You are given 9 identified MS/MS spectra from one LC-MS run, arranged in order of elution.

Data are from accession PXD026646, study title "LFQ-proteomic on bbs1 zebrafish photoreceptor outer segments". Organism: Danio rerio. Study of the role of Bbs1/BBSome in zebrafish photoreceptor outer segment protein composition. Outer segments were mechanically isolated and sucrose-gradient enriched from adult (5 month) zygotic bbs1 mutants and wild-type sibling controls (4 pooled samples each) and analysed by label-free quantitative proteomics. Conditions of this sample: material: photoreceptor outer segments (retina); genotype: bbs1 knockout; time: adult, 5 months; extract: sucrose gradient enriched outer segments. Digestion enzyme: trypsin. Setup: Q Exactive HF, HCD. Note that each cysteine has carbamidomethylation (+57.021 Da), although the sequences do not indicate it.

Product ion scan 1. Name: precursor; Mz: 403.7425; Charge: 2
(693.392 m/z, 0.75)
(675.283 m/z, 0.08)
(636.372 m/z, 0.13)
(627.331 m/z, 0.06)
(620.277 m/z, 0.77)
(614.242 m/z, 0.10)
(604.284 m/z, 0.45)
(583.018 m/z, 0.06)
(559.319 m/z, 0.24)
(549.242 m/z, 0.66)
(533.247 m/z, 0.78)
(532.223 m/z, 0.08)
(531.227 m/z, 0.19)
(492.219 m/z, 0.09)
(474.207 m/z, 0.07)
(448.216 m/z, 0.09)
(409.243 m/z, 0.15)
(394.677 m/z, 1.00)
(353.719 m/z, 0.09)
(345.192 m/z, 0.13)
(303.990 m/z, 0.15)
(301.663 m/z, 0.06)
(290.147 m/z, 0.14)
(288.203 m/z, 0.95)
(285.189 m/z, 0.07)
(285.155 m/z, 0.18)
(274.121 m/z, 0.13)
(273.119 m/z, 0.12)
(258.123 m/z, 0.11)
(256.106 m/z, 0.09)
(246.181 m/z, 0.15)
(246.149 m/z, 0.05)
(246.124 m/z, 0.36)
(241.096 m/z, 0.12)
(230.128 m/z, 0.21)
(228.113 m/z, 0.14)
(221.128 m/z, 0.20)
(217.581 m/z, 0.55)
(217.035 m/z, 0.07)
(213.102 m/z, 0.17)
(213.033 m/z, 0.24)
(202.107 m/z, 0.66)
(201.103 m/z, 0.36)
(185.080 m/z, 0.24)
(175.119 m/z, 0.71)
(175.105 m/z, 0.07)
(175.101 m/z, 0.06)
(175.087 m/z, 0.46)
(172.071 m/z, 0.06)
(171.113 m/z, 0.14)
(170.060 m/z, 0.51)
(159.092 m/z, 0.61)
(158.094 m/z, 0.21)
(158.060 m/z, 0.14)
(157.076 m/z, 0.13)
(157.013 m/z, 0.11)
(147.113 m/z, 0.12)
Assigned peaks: 147.113 [y1] | 171.113 [b2] | 246.181 [y2] | 285.155 [b3] | 409.243 [y3] | 636.372 [y5] | 693.392 [y6]
Ranking:
- LGNLYVK (0.90)

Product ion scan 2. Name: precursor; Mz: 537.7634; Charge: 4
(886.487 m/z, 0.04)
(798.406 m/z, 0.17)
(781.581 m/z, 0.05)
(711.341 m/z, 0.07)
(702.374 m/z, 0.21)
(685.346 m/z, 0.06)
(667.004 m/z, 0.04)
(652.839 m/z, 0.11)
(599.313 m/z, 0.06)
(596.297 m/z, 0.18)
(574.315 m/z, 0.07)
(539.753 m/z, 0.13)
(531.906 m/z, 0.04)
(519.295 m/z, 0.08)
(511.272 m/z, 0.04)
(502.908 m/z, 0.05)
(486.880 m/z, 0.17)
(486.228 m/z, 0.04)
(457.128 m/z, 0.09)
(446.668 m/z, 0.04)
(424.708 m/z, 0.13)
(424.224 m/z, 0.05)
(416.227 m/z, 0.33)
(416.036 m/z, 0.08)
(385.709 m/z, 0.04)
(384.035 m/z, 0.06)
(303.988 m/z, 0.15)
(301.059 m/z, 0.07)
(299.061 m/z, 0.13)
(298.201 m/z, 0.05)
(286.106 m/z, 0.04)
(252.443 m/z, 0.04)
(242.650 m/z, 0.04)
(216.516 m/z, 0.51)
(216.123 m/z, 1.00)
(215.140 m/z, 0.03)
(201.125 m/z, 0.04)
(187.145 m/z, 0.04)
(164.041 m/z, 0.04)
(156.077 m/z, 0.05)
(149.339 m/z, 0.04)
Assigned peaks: 201.125 [a2] | 424.708 [y8++] | 511.272 [y14+++] | 539.753 [y10++] | 596.297 [y11++] | 652.839 [y12++] | 702.374 [y13++]
Ranking:
- LDGSEDQVLITEHGDLGHGR (0.90)
Probably mixed in: EREAIQAIQAEVQK, charge 3, m/z 538.29; its peaks: 486.228 [b4] | 574.315 [y5] | 599.313 [b5] | 798.406 [b7]

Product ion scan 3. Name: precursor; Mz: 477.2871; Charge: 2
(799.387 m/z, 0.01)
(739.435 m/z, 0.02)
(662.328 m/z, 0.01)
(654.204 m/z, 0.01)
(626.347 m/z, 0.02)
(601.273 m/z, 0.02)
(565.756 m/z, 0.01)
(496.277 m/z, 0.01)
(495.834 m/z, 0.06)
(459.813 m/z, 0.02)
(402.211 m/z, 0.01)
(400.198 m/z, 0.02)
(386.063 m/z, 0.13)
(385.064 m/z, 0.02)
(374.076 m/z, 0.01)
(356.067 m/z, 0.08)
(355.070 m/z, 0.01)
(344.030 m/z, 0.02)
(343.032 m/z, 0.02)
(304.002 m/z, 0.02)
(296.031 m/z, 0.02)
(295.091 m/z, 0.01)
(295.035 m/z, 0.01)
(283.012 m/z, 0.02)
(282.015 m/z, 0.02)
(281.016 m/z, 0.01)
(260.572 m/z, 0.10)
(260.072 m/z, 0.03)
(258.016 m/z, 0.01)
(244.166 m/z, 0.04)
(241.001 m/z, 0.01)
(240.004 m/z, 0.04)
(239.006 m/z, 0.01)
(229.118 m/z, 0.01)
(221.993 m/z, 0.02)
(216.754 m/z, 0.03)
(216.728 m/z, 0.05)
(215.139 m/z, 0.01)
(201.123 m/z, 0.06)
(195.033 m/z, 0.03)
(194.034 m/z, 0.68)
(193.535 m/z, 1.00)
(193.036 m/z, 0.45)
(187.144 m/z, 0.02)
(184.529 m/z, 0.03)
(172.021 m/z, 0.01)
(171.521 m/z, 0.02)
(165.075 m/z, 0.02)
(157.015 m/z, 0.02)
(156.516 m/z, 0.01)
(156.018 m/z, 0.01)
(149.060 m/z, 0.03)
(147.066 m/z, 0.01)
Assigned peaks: 187.144 [a2] | 215.139 [b2] | 244.166 [y2] | 626.347 [y6] | 739.435 [y7]
Ranking:
- LTLGPIDPK (0.90)

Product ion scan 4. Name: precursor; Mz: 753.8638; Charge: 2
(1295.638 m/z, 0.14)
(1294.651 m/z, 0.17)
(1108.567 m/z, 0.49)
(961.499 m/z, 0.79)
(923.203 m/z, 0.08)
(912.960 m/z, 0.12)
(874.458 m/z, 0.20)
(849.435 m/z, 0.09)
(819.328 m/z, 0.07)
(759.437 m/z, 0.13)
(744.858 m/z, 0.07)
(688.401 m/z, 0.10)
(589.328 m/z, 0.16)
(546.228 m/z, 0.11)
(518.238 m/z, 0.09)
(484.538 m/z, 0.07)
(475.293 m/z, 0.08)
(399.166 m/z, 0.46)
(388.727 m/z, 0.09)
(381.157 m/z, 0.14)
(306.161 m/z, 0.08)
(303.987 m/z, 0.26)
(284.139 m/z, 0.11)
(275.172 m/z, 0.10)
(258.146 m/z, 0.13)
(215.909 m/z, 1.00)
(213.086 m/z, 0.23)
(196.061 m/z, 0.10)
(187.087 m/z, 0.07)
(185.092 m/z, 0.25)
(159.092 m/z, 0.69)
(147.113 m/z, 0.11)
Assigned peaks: 147.113 [y1] | 159.092 [imm. W] | 185.092 [a2] | 213.086 [b2] | 258.146 [y2-NH3] | 275.172 [y2] | 284.139 [int PW] | 381.157 [b3-H2O] | 399.166 [b3] | 475.293 [y4] | 518.238 [a4] | 546.228 [b4] | 589.328 [y5] | 688.401 [y6] | 744.858 [p-H2O++] | 759.437 [y7] | 819.328 [b7] | 874.458 [y8] | 961.499 [y9] | 1108.567 [y10] | 1294.651 [y11]
Ranking:
- DPWFSDAVNTVQK (0.99)

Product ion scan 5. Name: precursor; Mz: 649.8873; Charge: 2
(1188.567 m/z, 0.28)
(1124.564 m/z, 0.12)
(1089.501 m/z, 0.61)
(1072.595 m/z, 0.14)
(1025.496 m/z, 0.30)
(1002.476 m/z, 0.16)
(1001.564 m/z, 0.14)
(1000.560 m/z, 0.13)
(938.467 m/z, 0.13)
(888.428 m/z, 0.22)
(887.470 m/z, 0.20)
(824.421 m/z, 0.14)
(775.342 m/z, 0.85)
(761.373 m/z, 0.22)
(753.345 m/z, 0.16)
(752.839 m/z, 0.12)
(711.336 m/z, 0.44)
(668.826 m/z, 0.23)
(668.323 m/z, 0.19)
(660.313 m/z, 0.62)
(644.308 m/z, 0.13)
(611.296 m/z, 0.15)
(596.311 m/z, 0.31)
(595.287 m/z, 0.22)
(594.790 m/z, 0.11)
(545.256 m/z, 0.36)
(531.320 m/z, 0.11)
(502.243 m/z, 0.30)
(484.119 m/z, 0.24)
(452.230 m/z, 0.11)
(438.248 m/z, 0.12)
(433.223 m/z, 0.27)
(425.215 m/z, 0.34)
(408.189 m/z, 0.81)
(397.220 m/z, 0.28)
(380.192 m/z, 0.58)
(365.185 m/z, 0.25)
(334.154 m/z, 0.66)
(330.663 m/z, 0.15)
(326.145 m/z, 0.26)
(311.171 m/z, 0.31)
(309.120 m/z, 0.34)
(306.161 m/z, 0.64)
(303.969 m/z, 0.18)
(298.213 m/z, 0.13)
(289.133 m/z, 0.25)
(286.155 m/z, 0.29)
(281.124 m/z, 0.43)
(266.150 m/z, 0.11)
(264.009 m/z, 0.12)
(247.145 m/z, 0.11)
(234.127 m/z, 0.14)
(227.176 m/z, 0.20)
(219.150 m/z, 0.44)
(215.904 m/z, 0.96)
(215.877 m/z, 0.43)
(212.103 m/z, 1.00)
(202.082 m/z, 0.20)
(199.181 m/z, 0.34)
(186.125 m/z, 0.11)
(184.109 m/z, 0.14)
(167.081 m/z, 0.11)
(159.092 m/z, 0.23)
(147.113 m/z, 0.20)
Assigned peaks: 147.113 [y1] | 199.181 [a2] | 227.176 [b2] | 298.213 [b3] | 1001.564 [y9] | 1072.595 [y10]
Ranking:
- LLAEALNQVSLK (0.90)
Probably mixed in: GGPNVWFVSNIDGTHM[Oxidation]AK, charge 3, m/z 649.31; its peaks: 212.103 [b3] | 326.145 [b4] | 365.185 [y3] | 425.215 [b5] | 502.243 [y4] | 611.296 [b6] | 660.313 [y6] | 775.342 [y7] | 888.428 [y8] | 1089.501 [y10] | 1188.567 [y11]

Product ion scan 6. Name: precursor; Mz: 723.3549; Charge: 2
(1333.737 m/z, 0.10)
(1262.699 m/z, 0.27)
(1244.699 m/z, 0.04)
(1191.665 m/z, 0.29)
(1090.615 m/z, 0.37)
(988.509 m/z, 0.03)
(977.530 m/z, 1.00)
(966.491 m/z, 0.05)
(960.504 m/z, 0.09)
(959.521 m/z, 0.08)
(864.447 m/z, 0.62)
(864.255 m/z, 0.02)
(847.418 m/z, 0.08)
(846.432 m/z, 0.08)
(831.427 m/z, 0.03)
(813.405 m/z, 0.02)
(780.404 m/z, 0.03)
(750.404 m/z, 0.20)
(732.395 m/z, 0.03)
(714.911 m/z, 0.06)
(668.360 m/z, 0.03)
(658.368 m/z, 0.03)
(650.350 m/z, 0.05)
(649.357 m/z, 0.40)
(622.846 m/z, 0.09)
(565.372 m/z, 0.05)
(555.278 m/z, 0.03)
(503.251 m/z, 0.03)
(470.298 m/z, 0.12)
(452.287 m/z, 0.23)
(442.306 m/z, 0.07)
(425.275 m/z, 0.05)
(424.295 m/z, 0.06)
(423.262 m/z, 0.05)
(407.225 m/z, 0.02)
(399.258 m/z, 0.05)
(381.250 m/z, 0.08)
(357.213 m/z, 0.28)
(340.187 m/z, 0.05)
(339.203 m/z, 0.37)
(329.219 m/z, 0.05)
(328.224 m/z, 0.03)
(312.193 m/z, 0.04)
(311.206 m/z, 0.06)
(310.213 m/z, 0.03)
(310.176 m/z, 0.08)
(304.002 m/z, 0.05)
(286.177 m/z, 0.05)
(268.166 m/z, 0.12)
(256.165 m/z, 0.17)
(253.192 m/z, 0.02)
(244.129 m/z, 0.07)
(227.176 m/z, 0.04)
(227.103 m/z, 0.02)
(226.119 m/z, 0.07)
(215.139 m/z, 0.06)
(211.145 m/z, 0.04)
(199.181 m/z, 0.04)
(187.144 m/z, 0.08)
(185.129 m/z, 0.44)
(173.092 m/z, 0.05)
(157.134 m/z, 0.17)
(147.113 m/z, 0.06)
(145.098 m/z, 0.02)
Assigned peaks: 147.113 [y1] | 310.176 [y2] | 407.225 [y3] | 780.404 [y6] | 966.491 [y8]
Ranking:
- SSASFSVIEMPYK (0.90)
Probably mixed in: IAATILNTPELYK, charge 2, m/z 723.91; its peaks: 185.129 [b2] | 256.165 [b3] | 357.213 [b4] | 423.262 [y3] | 470.298 [b5] | 649.357 [y5] | 750.404 [y6] | 864.447 [y7] | 977.530 [y8] | 1090.615 [y9] | 1191.665 [y10] | 1262.699 [y11] | 1333.737 [y12]

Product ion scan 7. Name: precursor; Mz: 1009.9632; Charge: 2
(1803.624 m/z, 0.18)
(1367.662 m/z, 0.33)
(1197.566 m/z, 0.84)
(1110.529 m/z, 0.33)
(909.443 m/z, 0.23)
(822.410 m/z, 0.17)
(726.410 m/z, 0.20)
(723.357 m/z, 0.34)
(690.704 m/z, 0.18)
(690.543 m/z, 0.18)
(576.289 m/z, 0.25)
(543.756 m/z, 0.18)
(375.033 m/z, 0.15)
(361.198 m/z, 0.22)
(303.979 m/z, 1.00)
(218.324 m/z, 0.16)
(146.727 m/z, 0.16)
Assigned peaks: 361.198 [y2] | 576.289 [y4] | 723.357 [y5] | 822.410 [y6] | 909.443 [y7] | 1110.529 [y9] | 1197.566 [y10] | 1367.662 [y12]
Ranking:
- SSFDTNGISSNSVFSQWR (0.90)

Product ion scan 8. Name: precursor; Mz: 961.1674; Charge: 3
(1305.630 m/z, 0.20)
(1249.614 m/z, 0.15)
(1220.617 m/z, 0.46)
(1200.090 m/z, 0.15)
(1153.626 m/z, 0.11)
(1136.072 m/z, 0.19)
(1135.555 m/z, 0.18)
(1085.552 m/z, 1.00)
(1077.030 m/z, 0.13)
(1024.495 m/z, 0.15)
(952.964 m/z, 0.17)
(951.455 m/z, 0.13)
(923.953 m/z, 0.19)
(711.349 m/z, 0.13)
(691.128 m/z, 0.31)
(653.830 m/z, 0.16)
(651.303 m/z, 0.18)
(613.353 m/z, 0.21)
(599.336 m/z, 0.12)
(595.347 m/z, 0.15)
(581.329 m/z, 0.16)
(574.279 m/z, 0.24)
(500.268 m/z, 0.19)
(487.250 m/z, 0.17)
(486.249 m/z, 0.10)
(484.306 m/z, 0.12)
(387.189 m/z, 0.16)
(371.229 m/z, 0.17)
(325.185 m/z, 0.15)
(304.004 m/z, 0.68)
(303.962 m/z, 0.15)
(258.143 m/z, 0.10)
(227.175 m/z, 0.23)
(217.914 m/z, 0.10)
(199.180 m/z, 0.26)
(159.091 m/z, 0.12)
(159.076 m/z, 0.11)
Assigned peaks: 159.076 [int SA] | 199.180 [a2] | 227.175 [b2] | 258.143 [y2-H2O] | 325.185 [int PNI] | 371.229 [int LSAV] | 387.189 [int SAVE] | 484.306 [b5] | 487.250 [y4] | 574.279 [y5] | 595.347 [b6-H2O] | 613.353 [b6] | 711.349 [y6] | 1024.495 [y9] | 1077.030 [y21-NH3++] | 1085.552 [y21++] | 1220.617 [y11]
Ranking:
- ILSAVEVPNIGGPDGELPVAELHSPNEK (0.90)

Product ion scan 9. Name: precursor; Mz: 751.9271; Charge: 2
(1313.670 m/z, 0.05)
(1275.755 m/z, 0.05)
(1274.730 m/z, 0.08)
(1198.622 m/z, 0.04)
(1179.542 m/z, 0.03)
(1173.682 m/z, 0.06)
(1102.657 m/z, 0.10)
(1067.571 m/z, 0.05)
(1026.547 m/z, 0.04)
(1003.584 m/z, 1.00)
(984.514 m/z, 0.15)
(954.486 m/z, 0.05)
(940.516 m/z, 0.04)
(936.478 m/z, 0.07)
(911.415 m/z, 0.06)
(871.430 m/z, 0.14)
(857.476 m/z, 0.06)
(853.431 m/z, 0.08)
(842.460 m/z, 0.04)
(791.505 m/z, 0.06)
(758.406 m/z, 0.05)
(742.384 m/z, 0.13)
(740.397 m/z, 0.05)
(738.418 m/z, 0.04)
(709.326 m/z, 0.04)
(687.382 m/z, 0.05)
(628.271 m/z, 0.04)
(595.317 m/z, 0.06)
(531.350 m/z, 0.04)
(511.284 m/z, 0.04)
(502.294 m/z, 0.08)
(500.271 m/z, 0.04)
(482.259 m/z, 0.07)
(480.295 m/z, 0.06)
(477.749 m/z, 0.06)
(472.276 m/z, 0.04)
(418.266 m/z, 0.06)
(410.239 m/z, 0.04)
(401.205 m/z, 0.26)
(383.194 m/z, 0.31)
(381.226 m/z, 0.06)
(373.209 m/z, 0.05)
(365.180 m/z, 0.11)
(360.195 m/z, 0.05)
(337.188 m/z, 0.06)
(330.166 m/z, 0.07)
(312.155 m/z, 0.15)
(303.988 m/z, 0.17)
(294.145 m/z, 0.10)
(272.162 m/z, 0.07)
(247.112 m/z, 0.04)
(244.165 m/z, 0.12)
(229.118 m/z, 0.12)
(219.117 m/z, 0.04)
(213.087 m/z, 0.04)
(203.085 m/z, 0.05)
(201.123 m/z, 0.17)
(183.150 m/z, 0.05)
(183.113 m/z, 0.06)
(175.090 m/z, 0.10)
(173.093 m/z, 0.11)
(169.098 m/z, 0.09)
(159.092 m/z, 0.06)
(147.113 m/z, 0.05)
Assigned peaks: 147.113 [y1] | 173.093 [int TA] | 201.123 [a2] | 213.087 [int PD] | 229.118 [b2] | 272.162 [int VTA] | 312.155 [b3-H2O] | 330.166 [b3] | 373.209 [a4] | 383.194 [b4-H2O] | 401.205 [b4] | 418.266 [y4] | 472.276 [a5] | 482.259 [b5-H2O] | 500.271 [b5] | 502.294 [y9++] | 531.350 [y5] | 791.505 [y7] | 954.486 [b9-H2O] | 1003.584 [y9] | 1067.571 [b10-H2O] | 1102.657 [y10] | 1173.682 [y11] | 1274.730 [y12]
Ranking:
- EVTAVPDLFLTAVK (0.99)
Probably mixed in: AMPALQTQVDTLLEFDVHPK, charge 3, m/z 751.73; its peaks: 203.085 [b2] | 244.165 [y2] | 381.226 [y3] | 480.295 [y4] | 595.317 [y5] | 742.384 [y6] | 871.430 [y7] | 984.514 [y8] | 1313.670 [y11]